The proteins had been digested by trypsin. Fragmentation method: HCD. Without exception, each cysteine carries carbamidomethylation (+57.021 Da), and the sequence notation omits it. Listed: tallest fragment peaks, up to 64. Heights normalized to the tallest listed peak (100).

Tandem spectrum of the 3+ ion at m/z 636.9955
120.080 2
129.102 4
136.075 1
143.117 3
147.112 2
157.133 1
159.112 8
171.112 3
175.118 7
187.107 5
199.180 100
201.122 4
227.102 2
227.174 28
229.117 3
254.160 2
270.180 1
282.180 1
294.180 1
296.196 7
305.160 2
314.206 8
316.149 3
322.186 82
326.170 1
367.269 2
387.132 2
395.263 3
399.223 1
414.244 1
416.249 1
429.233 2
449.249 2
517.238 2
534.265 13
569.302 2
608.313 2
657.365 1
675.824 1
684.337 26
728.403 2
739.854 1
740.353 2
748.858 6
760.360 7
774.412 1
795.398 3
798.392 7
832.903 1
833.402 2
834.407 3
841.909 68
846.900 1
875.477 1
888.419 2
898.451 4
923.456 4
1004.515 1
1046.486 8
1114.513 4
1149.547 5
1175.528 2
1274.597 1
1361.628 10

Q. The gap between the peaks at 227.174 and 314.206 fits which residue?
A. That is a gap of 87.032, so it matches serine (S) (residue mass 87.032).

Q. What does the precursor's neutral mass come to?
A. 1907.965 Da, found by subtracting 1.00728 from the m/z and multiplying the difference by 3.

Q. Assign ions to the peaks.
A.
mz,ion
120.080,imm F
159.112,internal SV-CO
175.118,y1
187.107,internal SV
199.180,a2
201.122,internal IS
227.102,internal EP
227.174,b2
229.117,internal VE
254.160,internal PR
296.196,b3-H2O
305.160,y2-NH3
314.206,b3
316.149,internal SVE
322.186,y2
326.170,internal VEP
395.263,b4-H2O
429.233,internal ISVE
517.238,y4-NH3
534.265,y4
608.313,internal PRPEQ
675.824,y11-NH3²⁺
684.337,y11²⁺
739.854,y12-H2O²⁺
740.353,y12-H2O²⁺ M+1
748.858,y12²⁺
760.360,y6
798.392,y13²⁺
832.903,y14-H2O²⁺
833.402,y14-NH3²⁺
841.909,y14²⁺
888.419,y7
898.451,y15²⁺
1114.513,y9

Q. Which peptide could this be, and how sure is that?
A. LISVEPRPEQPEPDFR
How sure: 0.99
Alternative assignments: none in contention